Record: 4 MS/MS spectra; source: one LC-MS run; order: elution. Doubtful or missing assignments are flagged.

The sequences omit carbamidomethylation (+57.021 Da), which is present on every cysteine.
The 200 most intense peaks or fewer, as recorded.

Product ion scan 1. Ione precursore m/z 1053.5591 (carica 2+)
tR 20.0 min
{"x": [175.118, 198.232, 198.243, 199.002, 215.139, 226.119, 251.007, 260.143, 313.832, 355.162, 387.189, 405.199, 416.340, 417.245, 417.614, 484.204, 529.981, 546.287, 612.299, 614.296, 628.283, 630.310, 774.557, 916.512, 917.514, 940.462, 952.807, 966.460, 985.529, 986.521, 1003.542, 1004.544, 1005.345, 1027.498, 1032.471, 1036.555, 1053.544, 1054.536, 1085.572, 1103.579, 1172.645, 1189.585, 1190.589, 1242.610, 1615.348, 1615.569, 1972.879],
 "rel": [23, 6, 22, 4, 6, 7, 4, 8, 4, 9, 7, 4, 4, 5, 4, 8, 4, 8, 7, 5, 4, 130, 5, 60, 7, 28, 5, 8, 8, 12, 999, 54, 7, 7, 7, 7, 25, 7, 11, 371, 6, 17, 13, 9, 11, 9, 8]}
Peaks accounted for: y1 (175.118) | y9 (1103.579) | b8 (916.512) | b9 (1003.542) | b9-H2O (985.529) | b9-NH3 (986.521) | internal LT (215.139) | b8+i (917.514) | b9+i (1004.544)
Leading candidate: AFLTVDRLSTLYNNSVHR
Confidence: possible
Alternative assignments: nothing close

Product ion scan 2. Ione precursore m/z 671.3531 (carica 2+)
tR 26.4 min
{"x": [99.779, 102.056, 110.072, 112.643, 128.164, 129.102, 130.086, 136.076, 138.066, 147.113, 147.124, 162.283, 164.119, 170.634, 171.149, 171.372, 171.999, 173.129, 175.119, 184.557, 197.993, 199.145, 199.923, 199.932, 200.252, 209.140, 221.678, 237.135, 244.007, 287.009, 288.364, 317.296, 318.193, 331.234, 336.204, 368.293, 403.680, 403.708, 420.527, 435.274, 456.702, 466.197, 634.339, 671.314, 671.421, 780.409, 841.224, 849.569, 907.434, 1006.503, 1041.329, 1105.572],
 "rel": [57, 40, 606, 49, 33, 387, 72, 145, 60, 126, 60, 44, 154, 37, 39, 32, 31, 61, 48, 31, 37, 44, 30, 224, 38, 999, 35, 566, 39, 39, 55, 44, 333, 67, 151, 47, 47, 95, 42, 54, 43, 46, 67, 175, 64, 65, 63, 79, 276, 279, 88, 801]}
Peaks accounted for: y1 (147.113) | y3 (331.234) | y6 (634.339) | y9 (907.434) | y10 (1006.503) | y11 (1105.572) | b2 (237.135) | b3 (336.204) | b4 (435.274) | y1-H2O (129.102) | y1-NH3 (130.086) | b3-H2O (318.193) | a2 (209.140) | internal VV-CO (171.149) | internal VV (199.145) | imm E (102.056) | imm H (110.072)
Leading candidate: HVVVGSESSEALK
Confidence: confident
Alternative assignments: nothing close
Molecular formula: C57H96N16O21 | Explained intensity: 69%

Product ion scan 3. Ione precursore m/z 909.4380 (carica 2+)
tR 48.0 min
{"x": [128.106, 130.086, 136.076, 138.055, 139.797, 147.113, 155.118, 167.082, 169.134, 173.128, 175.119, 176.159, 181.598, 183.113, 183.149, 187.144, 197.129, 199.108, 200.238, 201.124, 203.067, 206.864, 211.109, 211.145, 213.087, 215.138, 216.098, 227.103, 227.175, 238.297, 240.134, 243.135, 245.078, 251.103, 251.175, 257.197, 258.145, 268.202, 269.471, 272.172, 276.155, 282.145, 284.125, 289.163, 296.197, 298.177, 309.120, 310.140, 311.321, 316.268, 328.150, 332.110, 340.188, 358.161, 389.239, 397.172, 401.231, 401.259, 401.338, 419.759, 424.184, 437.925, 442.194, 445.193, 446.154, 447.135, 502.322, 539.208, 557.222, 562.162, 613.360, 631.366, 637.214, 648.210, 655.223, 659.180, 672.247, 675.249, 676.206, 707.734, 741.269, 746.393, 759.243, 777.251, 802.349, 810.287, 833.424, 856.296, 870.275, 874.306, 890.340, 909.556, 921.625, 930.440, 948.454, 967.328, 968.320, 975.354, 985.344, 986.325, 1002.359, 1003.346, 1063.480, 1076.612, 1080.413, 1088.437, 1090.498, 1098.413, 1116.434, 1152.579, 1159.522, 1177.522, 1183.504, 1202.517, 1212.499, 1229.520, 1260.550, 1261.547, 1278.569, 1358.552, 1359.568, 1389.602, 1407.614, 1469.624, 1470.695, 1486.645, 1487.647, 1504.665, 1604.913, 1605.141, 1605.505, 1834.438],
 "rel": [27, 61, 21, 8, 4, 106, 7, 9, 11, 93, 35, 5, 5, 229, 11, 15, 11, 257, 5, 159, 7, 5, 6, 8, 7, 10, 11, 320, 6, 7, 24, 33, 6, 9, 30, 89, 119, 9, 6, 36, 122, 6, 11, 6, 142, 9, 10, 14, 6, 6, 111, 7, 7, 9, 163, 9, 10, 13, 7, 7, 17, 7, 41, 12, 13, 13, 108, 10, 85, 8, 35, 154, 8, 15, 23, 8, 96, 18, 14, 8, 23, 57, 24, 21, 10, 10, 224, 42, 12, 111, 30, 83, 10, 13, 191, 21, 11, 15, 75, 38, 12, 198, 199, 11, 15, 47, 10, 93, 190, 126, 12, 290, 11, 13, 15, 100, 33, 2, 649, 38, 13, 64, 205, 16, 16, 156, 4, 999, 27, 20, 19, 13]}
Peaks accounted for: y1 (147.113) | y2 (276.155) | y3 (389.239) | y4 (502.322) | y5 (631.366) | y6 (746.393) | y7 (833.424) | y8 (948.454) | y9 (1063.480) | y10 (1177.522) | y11 (1278.569) | y12 (1407.614) | y13 (1504.665) | b2 (201.124) | y1-NH3 (130.086) | y2-H2O (258.145) | y5-H2O (613.360) | y8-H2O (930.440) | y10-H2O (1159.522) | y11-H2O (1260.550) | y12-H2O (1389.602) | y13-H2O (1486.645) | b2-H2O (183.113) | b3-H2O (296.197) | a2 (173.128) | internal IP-CO (183.149) | internal TI-CO (187.144) | internal TI-H2O (197.129) | internal PE-CO (199.108) | internal DS (203.067) | internal IP (211.145) | internal TI (215.138) | internal TN (216.098) | internal PE (227.103) | internal IL (227.175) | internal EI (243.135) | internal DE (245.078) | internal PET-H2O (310.140) | internal PET (328.150) | internal SDE (332.110) | internal IPE (340.188) | internal DEI (358.161) | internal PETN (442.194) | internal SDEI (445.193) | internal TNDD (446.154) | internal DSDE (447.135) | internal PETND (557.222) | internal PETNDD (672.247) | y11-H2O+i (1261.547) | y13-H2O+i (1487.647)
Leading candidate: VTIPETNDDSDEILEK
Confidence: confident
Alternative assignments: nothing close
Molecular formula: C76H124N18O33 | Explained intensity: 73%

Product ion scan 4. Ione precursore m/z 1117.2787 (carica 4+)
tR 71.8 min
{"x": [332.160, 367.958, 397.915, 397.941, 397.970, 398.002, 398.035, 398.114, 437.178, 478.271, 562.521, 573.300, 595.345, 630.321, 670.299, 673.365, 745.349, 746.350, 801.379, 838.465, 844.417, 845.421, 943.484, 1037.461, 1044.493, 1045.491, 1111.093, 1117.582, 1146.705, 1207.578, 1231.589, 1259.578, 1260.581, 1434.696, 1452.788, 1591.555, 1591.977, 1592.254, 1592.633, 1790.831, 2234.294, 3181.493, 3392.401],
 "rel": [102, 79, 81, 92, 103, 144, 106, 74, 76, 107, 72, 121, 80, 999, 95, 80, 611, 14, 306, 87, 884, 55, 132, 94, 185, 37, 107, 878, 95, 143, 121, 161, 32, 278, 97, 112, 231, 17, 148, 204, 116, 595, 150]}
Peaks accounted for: y5 (573.300) | y6 (630.321) | y7 (745.349) | y8 (844.417) | y9 (943.484) | b6 (670.299) | b9 (1044.493) | b11 (1259.578) | a11 (1231.589) | y7+i (746.350) | y8+i (845.421) | b9+i (1045.491) | b11+i (1260.581)
Leading candidate: M[Oxidation]NTHGIFNISQAQLVEEYEKEVEVSVSEDNSVVDGPQNSK
Confidence: possible
Alternative assignments: nothing close

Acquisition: The sample was prepared from Schistosoma mansoni. Sample conditions: material: esophageal fragment; time: adult, 45 days after mouse infection. Protease used: trypsin.